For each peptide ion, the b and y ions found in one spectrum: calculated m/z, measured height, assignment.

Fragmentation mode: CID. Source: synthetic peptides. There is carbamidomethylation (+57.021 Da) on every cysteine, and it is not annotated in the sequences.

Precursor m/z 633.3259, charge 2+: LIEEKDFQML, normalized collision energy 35
227.175 26 b2
263.142 28 y2
356.218 13 b3
391.201 9 y3
455.721 4 y7(2+)
485.261 24 b4
502.258 32 b8(2+)
520.242 19 y8(2+)
538.269 9 y4
567.779 93 b9(2+)
576.784 13 y9(2+)
613.356 24 b5
653.296 6 y5
728.383 7 b6
781.391 29 y6
875.451 16 b7
910.434 29 y7
1003.509 85 b8
1039.476 100 y8
1134.550 10 b9
1152.561 3 y9

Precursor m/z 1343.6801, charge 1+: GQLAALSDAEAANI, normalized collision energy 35
441.246 1 b5
517.262 1 y5
554.330 7 b6
641.362 5 b7
756.389 9 b8
790.358 5 y8
827.426 15 b9
903.442 6 y9
956.468 37 b10
974.479 7 y10
1027.505 65 b11
1045.516 2 y11
1098.543 100 b12
1158.600 1 y12
1212.585 51 b13
1286.659 1 y13

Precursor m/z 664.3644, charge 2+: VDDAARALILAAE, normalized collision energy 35
219.098 15 y2
290.135 13 y3
330.130 1 b3
401.167 1 b4
403.219 31 y4
463.259 3 b9(2+)
464.285 2 y9(2+)
472.204 2 b5
499.803 3 y10(2+)
516.303 22 y5
519.801 14 b10(2+)
555.319 59 b11(2+)
557.317 3 y11(2+)
590.838 100 b12(2+)
614.830 1 y12(2+)
628.305 6 b6
629.387 6 y6
699.342 4 b7
700.424 4 y7
812.426 30 b8
856.525 3 y8
925.510 73 b9
927.562 4 y9
1038.594 50 b10
1109.631 43 b11
1180.668 5 b12

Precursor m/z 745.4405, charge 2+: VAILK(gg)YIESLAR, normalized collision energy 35
246.156 9 y2
284.197 12 b3
359.240 8 y3
397.281 8 b4
426.235 3 y7(2+)
446.272 55 y4
458.287 3 b7(2+)
522.808 4 b8(2+)
547.304 17 y8(2+)
575.315 45 y5
603.846 48 y9(2+)
622.866 4 b10(2+)
639.419 46 b5
658.385 4 b11(2+)
660.388 69 y10(2+)
688.399 100 y6
695.906 13 y11(2+)
802.482 21 b6
851.462 93 y7
915.566 25 b7
1044.609 30 b8
1093.600 44 y8
1131.641 5 b9
1206.684 14 y9
1244.725 17 b10
1315.762 11 b11
1319.768 1 y10